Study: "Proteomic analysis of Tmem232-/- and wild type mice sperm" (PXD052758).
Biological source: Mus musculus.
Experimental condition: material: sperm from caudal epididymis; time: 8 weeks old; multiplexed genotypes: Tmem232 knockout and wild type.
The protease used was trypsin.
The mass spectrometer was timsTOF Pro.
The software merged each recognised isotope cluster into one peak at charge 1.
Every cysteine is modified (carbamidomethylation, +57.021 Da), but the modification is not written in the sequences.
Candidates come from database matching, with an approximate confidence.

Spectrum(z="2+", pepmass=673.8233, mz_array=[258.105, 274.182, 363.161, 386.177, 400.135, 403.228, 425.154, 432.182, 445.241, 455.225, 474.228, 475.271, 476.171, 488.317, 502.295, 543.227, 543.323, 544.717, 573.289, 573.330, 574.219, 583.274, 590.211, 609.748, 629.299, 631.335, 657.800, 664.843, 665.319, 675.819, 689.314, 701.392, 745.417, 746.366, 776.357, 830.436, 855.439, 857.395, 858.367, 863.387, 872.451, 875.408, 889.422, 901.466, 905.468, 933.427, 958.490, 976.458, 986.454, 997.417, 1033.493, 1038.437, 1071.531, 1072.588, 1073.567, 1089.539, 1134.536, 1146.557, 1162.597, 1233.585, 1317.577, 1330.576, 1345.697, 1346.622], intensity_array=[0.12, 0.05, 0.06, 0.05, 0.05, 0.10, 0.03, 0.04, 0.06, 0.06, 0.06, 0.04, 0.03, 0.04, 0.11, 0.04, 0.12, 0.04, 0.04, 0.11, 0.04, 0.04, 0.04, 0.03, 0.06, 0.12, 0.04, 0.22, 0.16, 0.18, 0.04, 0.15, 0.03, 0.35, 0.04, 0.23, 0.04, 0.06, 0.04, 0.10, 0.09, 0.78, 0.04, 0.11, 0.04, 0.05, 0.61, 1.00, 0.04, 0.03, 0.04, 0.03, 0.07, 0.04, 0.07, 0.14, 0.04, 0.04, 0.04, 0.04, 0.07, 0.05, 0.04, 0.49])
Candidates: {"AGELTEDEVERV": 0.99}
Modified residues: none
Elemental formula: C55H91N15O24
Monoisotopic mass: 1345.6361 Da
Cleavages seen: 8 of 11
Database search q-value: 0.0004
Measured neutral mass: 1345.632 Da
Order not fixed by the main ion series: A1-E3, R11-V12
Matched peaks: b3 (258.105), y2 (274.182), y3 (403.228), y4 (502.295), b6-H2O (583.274), y11-H2O++ (629.299), y5 (631.335), y6 (746.366), y7-H2O (857.395), y7-NH3 (858.367), y7 (875.408), y8 (976.458), y9-H2O (1071.531), y9 (1089.539)